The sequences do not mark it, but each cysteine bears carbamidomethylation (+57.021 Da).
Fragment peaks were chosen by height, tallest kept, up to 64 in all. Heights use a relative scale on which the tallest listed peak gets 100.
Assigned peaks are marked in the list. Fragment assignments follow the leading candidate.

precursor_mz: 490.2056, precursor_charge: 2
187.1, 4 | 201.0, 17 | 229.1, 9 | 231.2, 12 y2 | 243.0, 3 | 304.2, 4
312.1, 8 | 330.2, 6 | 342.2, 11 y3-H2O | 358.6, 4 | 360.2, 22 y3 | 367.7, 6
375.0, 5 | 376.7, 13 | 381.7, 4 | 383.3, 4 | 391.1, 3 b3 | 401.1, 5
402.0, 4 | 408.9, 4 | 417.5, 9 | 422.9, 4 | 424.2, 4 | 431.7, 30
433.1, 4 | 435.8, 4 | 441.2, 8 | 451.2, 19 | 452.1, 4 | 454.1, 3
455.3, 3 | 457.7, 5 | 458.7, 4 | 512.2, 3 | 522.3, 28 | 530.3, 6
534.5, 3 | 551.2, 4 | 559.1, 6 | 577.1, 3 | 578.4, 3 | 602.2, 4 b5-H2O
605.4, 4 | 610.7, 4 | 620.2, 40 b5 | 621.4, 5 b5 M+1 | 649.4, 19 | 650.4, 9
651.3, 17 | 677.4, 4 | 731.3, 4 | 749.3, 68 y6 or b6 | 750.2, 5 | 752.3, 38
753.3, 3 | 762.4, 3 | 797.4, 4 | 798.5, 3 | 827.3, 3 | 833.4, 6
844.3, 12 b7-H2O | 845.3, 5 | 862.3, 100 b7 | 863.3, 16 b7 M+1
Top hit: DDCTQELV
Confidence: highly likely, 95%
Elemental formula: C38H62N10O18S | Monoisotopic mass: 978.3964 Da | Share of listed intensity explained: 43% | Protein: Probable pyruvate decarboxylase Pdc101 (pdc101, Q92345) | Location: 544-551 | Protein's organism: Schizosaccharomyces pombe | Measured neutral mass: 978.397 Da | Residues the ladder does not order: D1-C3, T4-Q5

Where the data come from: The biological material was derived from Schizosaccharomyces pombe OY26. Sample conditions: strain: oy26; material: whole cell lysate; extract: in-gel digest with AspN. Proteolytic enzyme: Asp-N. The instrument was LTQ Orbitrap Elite, and the fragmentation method was CID. Fragment tolerance: 0.5 m/z.